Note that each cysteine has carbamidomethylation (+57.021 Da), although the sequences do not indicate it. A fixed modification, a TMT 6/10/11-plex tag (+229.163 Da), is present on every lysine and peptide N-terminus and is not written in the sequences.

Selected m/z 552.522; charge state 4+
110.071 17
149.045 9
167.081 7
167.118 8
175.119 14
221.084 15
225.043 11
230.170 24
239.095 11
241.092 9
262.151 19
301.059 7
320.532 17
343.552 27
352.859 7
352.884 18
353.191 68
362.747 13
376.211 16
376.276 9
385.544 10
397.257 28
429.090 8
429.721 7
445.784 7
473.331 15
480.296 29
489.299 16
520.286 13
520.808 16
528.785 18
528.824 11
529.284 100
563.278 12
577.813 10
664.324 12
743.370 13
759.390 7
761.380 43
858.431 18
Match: KHS[Phospho]PS[Phospho]PPPPTATESR (99%)
PTMs: phosphorylation on S3 and phosphorylation on S5
Molecular formula: C84[13C]8H151N23[15N]2O33P2
Calculated monoisotopic mass: 2206.0590 Da
Intensity explained: 47%
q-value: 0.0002
Fragment matches:
mz,ion
110.071,imm. H
175.119,y1
230.170,tag ion
262.151,y2
362.747,b2²⁺
397.257,b3-H3PO4²⁺
429.721,y8²⁺
445.784,b4-H3PO4²⁺
529.284,b5-H3PO4²⁺
563.278,y5
577.813,b6-H3PO4²⁺
664.324,y6
743.370,y7-H2O
761.380,y7
858.431,y8

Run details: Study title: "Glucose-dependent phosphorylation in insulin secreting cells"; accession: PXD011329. The biological source of the sample is Rattus norvegicus. Digestion enzyme: trypsin. Instrument | LTQ Orbitrap Elite.